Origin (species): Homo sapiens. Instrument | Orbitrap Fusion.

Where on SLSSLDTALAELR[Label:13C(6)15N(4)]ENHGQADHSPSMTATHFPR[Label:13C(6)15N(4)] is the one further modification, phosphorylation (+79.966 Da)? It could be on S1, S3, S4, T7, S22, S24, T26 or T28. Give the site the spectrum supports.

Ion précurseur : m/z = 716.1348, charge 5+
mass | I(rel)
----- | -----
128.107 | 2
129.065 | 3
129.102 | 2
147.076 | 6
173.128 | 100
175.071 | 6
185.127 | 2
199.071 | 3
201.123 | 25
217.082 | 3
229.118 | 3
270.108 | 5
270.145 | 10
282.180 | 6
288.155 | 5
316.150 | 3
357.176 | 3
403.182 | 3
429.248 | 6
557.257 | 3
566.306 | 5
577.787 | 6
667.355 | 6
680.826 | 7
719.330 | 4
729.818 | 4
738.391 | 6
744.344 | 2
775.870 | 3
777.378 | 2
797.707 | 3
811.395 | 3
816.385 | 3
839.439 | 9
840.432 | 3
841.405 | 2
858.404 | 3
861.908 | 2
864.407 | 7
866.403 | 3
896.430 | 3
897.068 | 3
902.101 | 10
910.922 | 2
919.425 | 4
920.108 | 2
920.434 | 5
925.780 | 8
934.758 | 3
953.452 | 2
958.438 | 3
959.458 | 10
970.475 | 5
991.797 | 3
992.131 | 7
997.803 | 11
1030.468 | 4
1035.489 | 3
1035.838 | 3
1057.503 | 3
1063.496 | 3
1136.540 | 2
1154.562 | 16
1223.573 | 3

S22 fits y10(2+) at 577.787, y9 at 1057.503 and y10 at 1154.562; the alternative, S24, fails to. y10(2+) at 577.787, y7 at 839.439 and y10 at 1154.562 can be explained by S22 but not by T26. A modification at S22 accounts for y5 at 667.355, y7 at 839.439 and y10 at 1154.562, whereas one at T28 does not. SLSSLDTALAELR[Label:13C(6)15N(4)]ENHGQADHS[Phospho]PSMTATHFPR[Label:13C(6)15N(4)], with S22 as the site.

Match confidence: 99%
Interpreted peaks:
173.128  a2
201.123  b2
1154.562  y10
270.145  b3-H2O
839.439  y7
992.131  y26(3+)
680.826  y12-H3PO4(2+)
147.076  internal SS-CO
667.355  y5
738.391  y6
429.248  y3
282.180  y2
577.787  y10(2+)
175.071  internal SS
566.306  y4
970.475  y8
288.155  b3
729.818  y12(2+)
1030.468  y27(3+)
217.082  internal DT
840.432  y7 13C
897.068  y23(3+)
866.403  y16-H3PO4(2+)
403.182  internal SSLD
316.150  internal SLD
934.758  y24(3+)
199.071  internal DT-H2O
1057.503  y9
357.176  b4-H2O
229.118  internal LD
958.438  y25(3+)
1223.573  y11-H3PO4
1136.540  y10-H2O
953.452  y8-NH3
185.127  y1